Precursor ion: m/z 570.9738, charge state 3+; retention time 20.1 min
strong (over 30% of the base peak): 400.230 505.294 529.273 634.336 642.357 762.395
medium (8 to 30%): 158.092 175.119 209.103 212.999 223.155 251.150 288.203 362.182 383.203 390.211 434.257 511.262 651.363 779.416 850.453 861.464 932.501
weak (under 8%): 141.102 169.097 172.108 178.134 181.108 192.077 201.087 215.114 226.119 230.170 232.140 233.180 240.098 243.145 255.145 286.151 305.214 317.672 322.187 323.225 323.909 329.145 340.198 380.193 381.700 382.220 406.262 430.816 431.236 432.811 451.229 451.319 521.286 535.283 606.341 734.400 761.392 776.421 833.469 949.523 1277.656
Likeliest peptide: [TMTpro]-EAEQVAHIEPAGR
Posterior probability: 0.99
Other candidates: none close
Mods: a TMTpro tag on the N-terminus; Mass error: -1.5 ppm; Explained intensity: 85%; Observed mass: 1709.900 Da
Interpreted peaks:
- y1, 175.119
- y2, 232.140
- y4, 400.230
- y5, 529.273
- y6, 642.357
- y7, 779.416
- y7(2+), 390.211
- y8, 850.453
- y9, 949.523
- y12, 1277.656
- b1, 434.257
- b2, 505.294
- b3, 634.336
- b4, 762.395
- b5, 861.464
- b6, 932.501
- b7(2+), 535.283
- y1-NH3, 158.092
- y2-NH3, 215.114
- y3-NH3, 286.151
- y4-H2O, 382.220
- y4-NH3, 383.203
- y5-H2O, 511.262
- y7-NH3(2+), 381.700
- a1, 406.262
- a3, 606.341
- a4, 734.400
- a5, 833.469
- int(PA-CO), 141.102
- int(PA), 169.097
- int(AH-CO), 181.108
- int(AE), 201.087
- int(AH), 209.103
- int(HI-CO), 223.155
- int(PAG), 226.119
- int(HI), 251.150
- int(AHI), 322.187
- int(AEQ), 329.145
- int(HIE-H2O), 362.182
- int(HIE), 380.193
- int(AHIE), 451.229
- tag ion, 305.214

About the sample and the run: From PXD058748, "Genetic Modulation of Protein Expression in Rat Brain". Biological source: Rattus norvegicus. Sample conditions: material: whole brain. Proteins were cut into peptides with trypsin. Instrument: Orbitrap Fusion, HCD.